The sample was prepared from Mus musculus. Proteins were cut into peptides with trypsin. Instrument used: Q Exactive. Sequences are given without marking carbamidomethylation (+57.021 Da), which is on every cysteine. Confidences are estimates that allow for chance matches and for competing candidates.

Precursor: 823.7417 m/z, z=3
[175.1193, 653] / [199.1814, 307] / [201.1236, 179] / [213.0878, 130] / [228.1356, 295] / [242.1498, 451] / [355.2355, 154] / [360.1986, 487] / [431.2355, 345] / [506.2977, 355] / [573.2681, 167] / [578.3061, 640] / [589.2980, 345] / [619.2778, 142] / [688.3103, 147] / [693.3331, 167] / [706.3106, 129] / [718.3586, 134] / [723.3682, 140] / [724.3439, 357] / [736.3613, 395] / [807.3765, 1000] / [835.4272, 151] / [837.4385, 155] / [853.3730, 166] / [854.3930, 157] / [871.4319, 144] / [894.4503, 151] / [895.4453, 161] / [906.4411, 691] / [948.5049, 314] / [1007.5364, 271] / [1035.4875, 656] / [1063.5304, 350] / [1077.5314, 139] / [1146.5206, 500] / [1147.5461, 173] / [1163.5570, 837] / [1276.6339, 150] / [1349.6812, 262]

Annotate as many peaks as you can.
[(175.1193, "y1 +R"), (360.1986, "y3 +GQ"), (431.2355, "y4 +A"), (578.3061, "y5 +F"), (693.3331, "y6 +D"), (807.3765, "y7 +N"), (906.4411, "y8 +V"), (1035.4875, "y9 +E"), (1163.5570, "y10 +Q"), (1276.6339, "y11 +L"), (619.2778, "b5"), (706.3106, "b6 +S"), (853.3730, "b7 +F"), (1146.5206, "y10-17"), (573.2681, "y10-18(2+)"), (688.3103, "b6-18"), (228.1356, "internal VQ"), (242.1498, "internal QL"), (355.2355, "internal QLL")]

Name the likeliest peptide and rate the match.
FSQQQSFVQLLQEVNDFAGQR
Confidence: almost certain, 99%

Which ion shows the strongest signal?
At m/z 807.3765 the ion is y7, which denotes the last 7 residues (NDFAGQR), charge 1+.

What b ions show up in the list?
b5, b6 and b7.